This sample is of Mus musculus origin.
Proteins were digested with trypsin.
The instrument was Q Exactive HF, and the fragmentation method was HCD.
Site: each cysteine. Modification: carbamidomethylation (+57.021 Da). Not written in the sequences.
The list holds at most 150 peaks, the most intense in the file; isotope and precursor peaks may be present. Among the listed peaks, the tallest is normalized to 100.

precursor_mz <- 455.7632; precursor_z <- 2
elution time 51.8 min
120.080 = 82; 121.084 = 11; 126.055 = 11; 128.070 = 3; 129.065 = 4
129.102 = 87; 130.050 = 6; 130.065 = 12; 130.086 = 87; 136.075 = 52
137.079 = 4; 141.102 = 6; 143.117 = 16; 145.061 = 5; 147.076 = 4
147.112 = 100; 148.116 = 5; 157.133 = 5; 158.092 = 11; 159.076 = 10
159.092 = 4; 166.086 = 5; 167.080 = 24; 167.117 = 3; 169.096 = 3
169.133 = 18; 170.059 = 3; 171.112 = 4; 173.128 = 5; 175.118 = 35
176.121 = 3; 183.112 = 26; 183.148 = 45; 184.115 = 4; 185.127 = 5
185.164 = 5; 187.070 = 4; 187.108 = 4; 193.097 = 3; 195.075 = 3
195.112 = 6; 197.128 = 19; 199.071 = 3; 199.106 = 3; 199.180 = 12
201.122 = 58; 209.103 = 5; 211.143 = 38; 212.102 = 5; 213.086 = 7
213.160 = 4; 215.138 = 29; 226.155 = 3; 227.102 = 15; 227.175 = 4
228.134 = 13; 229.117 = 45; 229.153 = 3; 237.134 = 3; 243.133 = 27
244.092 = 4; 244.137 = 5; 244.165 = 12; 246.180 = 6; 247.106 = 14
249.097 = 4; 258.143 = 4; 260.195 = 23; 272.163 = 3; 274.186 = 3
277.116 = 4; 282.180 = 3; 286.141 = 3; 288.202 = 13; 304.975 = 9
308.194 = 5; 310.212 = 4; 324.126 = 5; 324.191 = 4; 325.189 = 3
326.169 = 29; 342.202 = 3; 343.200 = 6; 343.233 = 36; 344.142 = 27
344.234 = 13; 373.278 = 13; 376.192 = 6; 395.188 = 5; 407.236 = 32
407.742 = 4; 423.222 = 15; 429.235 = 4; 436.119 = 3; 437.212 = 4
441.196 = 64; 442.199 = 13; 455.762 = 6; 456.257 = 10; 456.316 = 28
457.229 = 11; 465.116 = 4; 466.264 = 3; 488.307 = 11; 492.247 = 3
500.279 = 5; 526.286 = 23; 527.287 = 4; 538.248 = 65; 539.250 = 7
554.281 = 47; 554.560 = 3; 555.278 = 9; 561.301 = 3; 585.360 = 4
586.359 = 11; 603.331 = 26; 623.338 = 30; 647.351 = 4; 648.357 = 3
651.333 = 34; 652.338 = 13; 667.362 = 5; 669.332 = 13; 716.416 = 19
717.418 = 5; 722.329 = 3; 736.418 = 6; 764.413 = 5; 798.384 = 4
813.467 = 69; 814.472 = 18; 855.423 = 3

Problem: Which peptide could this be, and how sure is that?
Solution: PPIDDLIK (prob. 99%)

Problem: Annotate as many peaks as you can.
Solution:
  147.11 y1 +K
  260.20 y2 +I
  373.28 y3 +L
  488.31 y4 +D
  603.33 y5 +D
  716.42 y6 +I
  813.47 y7 +P
  407.24 y7^2+
  195.11 b2 +PP
  308.19 b3 +I
  423.22 b4 +D
  538.25 b5 +D
  651.33 b6 +L
  764.41 b7 +I
  129.10 y1-18
  130.09 y1-17
  167.12 a2
  623.34 a6
  736.42 a7
  455.76 precursor^2+
  326.17 internal PID
  342.20 internal DLI
  344.14 internal IDD
  441.20 internal PIDD
  457.23 internal IDDL
  554.28 internal PIDDL
  667.36 internal PIDDLI
  148.12 y1 M+1
  407.74 y7^2+ M+1
  442.20 internal PIDD M+1
  539.25 b5 M+1
  652.34 b6 M+1
  717.42 y6 M+1
  814.47 y7 M+1